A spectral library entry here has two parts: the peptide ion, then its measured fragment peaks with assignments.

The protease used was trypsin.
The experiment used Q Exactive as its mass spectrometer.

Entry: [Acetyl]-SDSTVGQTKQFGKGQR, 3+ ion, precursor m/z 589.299
[101.071,9.6] <immonium Q>
[102.055,17.1] <a1>
[112.040,5.9]
[129.102,34.8]
[130.050,19.8] <b1>
[141.102,5.1]
[155.118,10.4]
[157.061,6.8]
[169.060,6.9]
[173.128,21.6]
[175.071,8.8]
[175.118,8.9] <y1>
[183.113,9.4]
[185.055,8.8]
[186.087,7.8] <int(GQ)>
[200.139,56.3]
[227.066,58.9] <b2-18>
[228.134,10.3]
[230.150,17.8] <int(TK)>
[245.078,6.1] <b2>
[268.093,9.4]
[286.102,16.4]
[287.134,5.9] <int(GQT)>
[296.087,5.9]
[297.155,9.7]
[304.114,6.9] <a3>
[314.098,30.1] <b3-18>
[332.109,6.2] <b3>
[360.197,21.7] <y3>
[380.194,6.4]
[397.135,34.6]
[412.230,8.9]
[415.143,35.6] <b4-18>
[474.771,16.8] <y8(2+)>
[488.297,6.1] <y4>
[525.294,25.5] <y9(2+)>
[545.315,43.9] <y5>
[571.367,6.6]
[580.814,8.6] <y10-17(2+)>
[608.828,10.0] <y11-18(2+)>
[609.329,31.4] <y11-17(2+)>
[609.817,9.2]
[617.834,100.0] <y11(2+)>
[667.367,57.5] <y12(2+)>
[692.383,50.7] <y6>
[701.357,66.0]
[717.889,29.5] <y13(2+)>
[761.403,16.5] <y14(2+)>
[820.445,56.2] <y7>
[948.531,23.5] <y8>
[951.450,20.1]
[1049.585,31.0] <y9>
[1050.570,17.6]
[1234.636,19.5]
P(correct): 99%

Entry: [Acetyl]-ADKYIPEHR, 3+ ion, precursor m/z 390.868
[120.081,6.5]
[129.102,37.6]
[130.086,1.6]
[136.076,13.5] <immonium Y>
[143.117,3.2]
[147.113,2.0]
[149.023,100.0]
[155.093,1.7]
[156.077,2.7]
[156.593,1.7] <y2(2+)>
[157.109,2.0] <y1-18>
[158.092,4.7] <y1-17>
[167.034,10.7]
[175.119,36.0] <y1>
[183.149,3.4]
[199.108,5.7] <int(PE-28)>
[201.124,1.7]
[209.092,4.8] <int(PE-18)>
[217.288,2.8]
[221.103,2.3]
[226.119,19.2]
[226.156,1.8]
[227.100,2.8] <int(PE)>
[235.118,1.9]
[244.129,17.7] <int(DK)>
[247.145,7.2]
[249.099,5.5] <int(EH-18)>
[249.160,5.3]
[251.630,1.8]
[252.146,5.2]
[267.108,3.6] <int(EH)>
[269.640,10.6] <y4(2+)>
[274.155,3.0]
[277.141,3.4]
[278.125,1.8]
[279.159,2.0]
[294.167,4.9] <y2-18>
[295.152,4.5] <y2-17>
[312.177,46.5] <y2>
[320.161,1.5]
[339.165,4.5] <b3-18>
[355.069,3.8]
[357.175,7.3] <b3>
[363.178,1.6]
[364.162,2.8] <int(PEH)>
[379.196,3.8]
[389.184,4.4]
[406.184,2.1]
[407.191,7.2] <int(DKY)>
[423.211,6.1] <y3-18>
[424.206,2.4]
[441.220,18.0] <y3>
[474.237,1.6]
[478.238,2.1]
[484.221,1.7]
[492.239,7.0]
[493.251,1.8]
[502.230,24.8] <b4-18>
[520.240,22.5] <b4>
[538.273,43.3] <y4>
[605.330,2.3] <a5>
[633.324,3.8] <b5>
[651.360,2.9] <y5>
[814.424,3.4] <y6>
P(correct): 99%

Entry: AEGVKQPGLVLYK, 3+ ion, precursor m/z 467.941
[120.081,30.5]
[129.066,3.2]
[129.102,100.0] <y1-18>
[130.087,11.9] <y1-17>
[136.076,19.2] <immonium Y>
[143.118,4.9]
[147.113,19.5] <y1>
[155.081,25.6]
[157.097,3.4]
[159.076,5.3]
[173.092,45.0] <a2>
[173.128,6.2]
[175.119,4.4]
[183.150,3.6]
[185.165,6.3]
[187.071,4.4]
[187.107,3.4]
[187.144,5.0]
[195.112,5.1]
[201.087,18.2] <b2>
[201.122,8.1]
[205.098,8.3]
[213.160,7.0]
[215.139,3.4]
[218.150,4.2]
[222.124,9.3]
[226.118,3.8]
[226.155,4.9]
[233.166,3.2]
[239.150,5.4]
[240.134,9.7]
[249.160,4.8]
[257.161,5.8]
[258.109,6.7] <b3>
[268.165,13.8] <int(PGL)>
[270.181,5.1] <int(GLV)>
[292.165,4.0] <y2-18>
[302.219,3.2]
[310.176,25.1] <y2>
[329.183,5.7]
[339.240,7.4]
[351.203,6.0]
[367.235,15.0] <int(PGLV)>
[379.198,5.6]
[395.242,6.2]
[396.222,3.3] <int(QPGL)>
[413.251,9.7] <int(GVKQ)>
[423.261,14.7] <y3>
[450.273,4.5]
[452.323,4.7]
[478.265,6.9]
[480.321,8.6] <int(PGLVL)>
[493.271,3.5]
[522.330,9.0] <y4>
[524.273,3.4]
[613.331,7.8] <b6>
[635.412,3.1] <y5>
[640.329,3.1]
[643.382,3.7] <int(PGLVLY)>
[692.435,6.2] <y6>
[699.380,4.9]
[768.393,3.3]
[789.486,20.6] <y7>
[900.522,6.0] <y8-17>
P(correct): 99%

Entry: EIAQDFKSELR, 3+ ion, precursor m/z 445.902
[120.081,13.8] <immonium F>
[128.107,3.6]
[129.066,9.1]
[129.102,40.3]
[130.050,2.5]
[130.086,2.7]
[136.076,4.7]
[143.118,14.4]
[145.061,2.9]
[147.113,3.9]
[149.045,14.0]
[158.092,2.8] <y1-17>
[167.055,16.7]
[171.149,3.2]
[173.056,7.2]
[173.128,39.6]
[175.119,11.3] <y1>
[183.076,3.3]
[183.113,2.4]
[185.165,2.6]
[187.072,4.4]
[187.108,4.7]
[197.128,21.9]
[200.103,3.5]
[201.123,8.3]
[215.104,3.3]
[215.139,12.0] <a2>
[217.404,3.9]
[223.063,2.8]
[225.043,8.5]
[226.155,6.8]
[235.108,2.8]
[243.133,2.9] <b2>
[244.166,20.2]
[271.176,4.0] <y2-17>
[276.170,7.5]
[284.088,2.9]
[288.203,59.5] <y2>
[302.098,17.2]
[314.172,3.1] <b3>
[315.129,3.6] <int(AQD)>
[316.690,2.4] <y5(2+)>
[324.986,4.8]
[341.018,8.6]
[342.997,7.5]
[345.178,2.5] <int(KSE)>
[359.028,100.0]
[372.260,2.8]
[373.177,3.9]
[390.224,12.9] <y6(2+)>
[401.168,3.1]
[435.271,2.6]
[447.739,3.2] <y7(2+)>
[490.262,6.9]
[492.246,10.1] <int(FKSE)>
[503.256,4.8] <y8-17(2+)>
[519.328,4.8]
[547.287,4.4] <y9(2+)>
[607.273,3.3]
[634.356,6.2]
[718.302,4.2]
[733.422,5.8]
[806.370,5.9]
[894.468,3.2] <y7>
P(correct): 99%

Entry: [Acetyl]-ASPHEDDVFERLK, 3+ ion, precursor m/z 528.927
[120.081,100.0] <immonium F>
[129.102,81.9] <y1-18>
[130.086,20.8] <y1-17>
[136.076,32.4]
[141.102,11.6]
[143.118,11.7]
[145.097,19.4]
[147.113,27.0] <y1>
[157.134,9.9]
[166.063,9.5]
[169.097,23.1]
[169.133,10.4]
[171.113,9.9]
[173.092,11.2] <a2>
[173.128,22.2]
[175.119,19.7]
[183.149,9.5]
[184.072,15.2]
[185.056,10.1]
[185.165,48.2]
[186.124,10.5]
[187.108,13.0]
[187.144,11.0]
[197.128,14.0]
[201.088,11.5] <b2>
[201.123,31.9]
[202.082,16.7]
[213.087,12.0]
[213.159,20.2]
[215.139,14.5]
[217.080,9.2]
[229.118,19.9]
[230.077,28.6]
[230.114,15.6]
[235.120,32.4]
[240.134,16.0]
[243.133,10.9]
[260.197,16.4] <y2>
[267.109,16.3]
[282.181,28.3]
[300.155,13.8]
[313.114,20.7]
[331.125,10.2]
[346.707,9.9] <y5(2+)>
[353.218,20.2]
[395.266,10.9]
[416.298,18.5] <y3>
[435.199,9.3] <b4>
[466.305,15.3]
[497.162,28.7] <int(HEDD)>
[541.371,36.4]
[545.341,40.5] <y4>
[564.321,14.6]
[594.215,26.2] <int(PHEDD)>
[612.407,39.5]
[644.319,18.9] <y10(2+)>
[692.409,69.3] <y5>
[725.494,14.5]
[743.374,9.1]
[791.480,10.6] <y6>
[794.292,30.8] <b7>
[845.439,18.1]
[1021.532,12.9] <y8>
[1150.579,13.0] <y9>
P(correct): 99%